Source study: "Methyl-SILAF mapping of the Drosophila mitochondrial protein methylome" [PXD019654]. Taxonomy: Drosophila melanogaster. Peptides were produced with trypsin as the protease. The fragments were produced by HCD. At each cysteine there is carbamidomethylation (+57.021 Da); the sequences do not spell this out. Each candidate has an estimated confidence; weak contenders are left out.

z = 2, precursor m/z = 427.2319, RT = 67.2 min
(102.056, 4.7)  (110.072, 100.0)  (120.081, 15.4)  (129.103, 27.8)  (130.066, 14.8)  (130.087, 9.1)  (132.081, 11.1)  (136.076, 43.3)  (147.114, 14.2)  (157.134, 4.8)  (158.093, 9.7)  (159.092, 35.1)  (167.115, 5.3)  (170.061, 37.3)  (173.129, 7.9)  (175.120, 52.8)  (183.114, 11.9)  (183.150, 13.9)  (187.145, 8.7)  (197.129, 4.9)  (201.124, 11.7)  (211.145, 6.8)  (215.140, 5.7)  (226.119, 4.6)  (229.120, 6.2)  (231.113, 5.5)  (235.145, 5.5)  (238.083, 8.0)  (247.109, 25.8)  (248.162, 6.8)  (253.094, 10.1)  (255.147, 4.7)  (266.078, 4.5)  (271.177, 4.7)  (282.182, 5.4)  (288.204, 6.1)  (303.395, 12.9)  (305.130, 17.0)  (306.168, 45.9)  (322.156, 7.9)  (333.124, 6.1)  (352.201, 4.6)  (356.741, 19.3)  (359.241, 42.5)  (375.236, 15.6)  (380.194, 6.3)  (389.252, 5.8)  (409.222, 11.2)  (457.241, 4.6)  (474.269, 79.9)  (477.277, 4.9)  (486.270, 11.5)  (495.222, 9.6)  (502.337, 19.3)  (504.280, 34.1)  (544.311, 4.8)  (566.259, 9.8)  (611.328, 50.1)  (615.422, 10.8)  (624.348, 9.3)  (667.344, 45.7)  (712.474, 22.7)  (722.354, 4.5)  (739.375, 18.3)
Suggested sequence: DHELALR 70%
Precursor neutral mass: 852.449 Da
Peak labels: imm(E) at 102.056, imm(H) at 110.072, y1-NH3+ at 158.093, y1+ at 175.120, b2+ at 253.094, y2-NH3+ at 271.177, y2+ at 288.204, y3+ at 359.241, internal-HEL at 380.194, b4+ at 495.222, b5+ at 566.259